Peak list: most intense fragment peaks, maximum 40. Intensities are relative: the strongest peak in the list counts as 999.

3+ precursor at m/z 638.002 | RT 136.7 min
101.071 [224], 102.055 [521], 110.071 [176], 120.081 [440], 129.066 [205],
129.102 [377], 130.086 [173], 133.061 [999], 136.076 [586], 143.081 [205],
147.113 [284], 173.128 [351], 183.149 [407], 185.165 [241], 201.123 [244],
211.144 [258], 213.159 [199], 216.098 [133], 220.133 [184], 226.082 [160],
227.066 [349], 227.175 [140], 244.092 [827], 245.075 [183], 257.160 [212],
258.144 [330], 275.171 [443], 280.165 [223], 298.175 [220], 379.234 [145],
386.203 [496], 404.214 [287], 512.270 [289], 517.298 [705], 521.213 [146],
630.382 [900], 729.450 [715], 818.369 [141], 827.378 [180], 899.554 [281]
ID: DQPLSVDEEGLVLLEQK
ID confidence: confident
Explained intensity: 75% | Source protein: Laminin subunit gamma-2 (LAMC2, Q13753) | Organism: Homo sapiens | Observed mass: 1910.984 Da | Order not shown by the fragments: D1-Q2, P3-E9, G10-L11
Annotated peaks: 630.38 -> y5, 244.09 -> b2, 729.45 -> y6, 517.30 -> y4, 102.06 -> E immonium, 386.20 -> y3-H2O, 275.17 -> y2, 183.15 -> int. PL-CO, 129.10 -> y1-H2O, 173.13 -> int. LS-CO, 227.07 -> b2-NH3, 258.14 -> y2-NH3, 512.27 -> int. PLSVD, 404.21 -> y3, 147.11 -> y1, 899.55 -> y8, 211.14 -> int. PL, 201.12 -> int. LS, 185.17 -> int. LV-CO, 101.07 -> Q immonium, 280.17 -> int. PLS-H2O, 298.18 -> int. PLS, 257.16 -> y2-H2O, 213.16 -> int. LV, 245.08 -> int. DE, 130.09 -> y1-NH3, 226.08 -> b2-H2O, 227.18 -> int. LL, 216.10 -> a2

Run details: The sample was prepared from Homo sapiens. Fragmentation was done with HCD.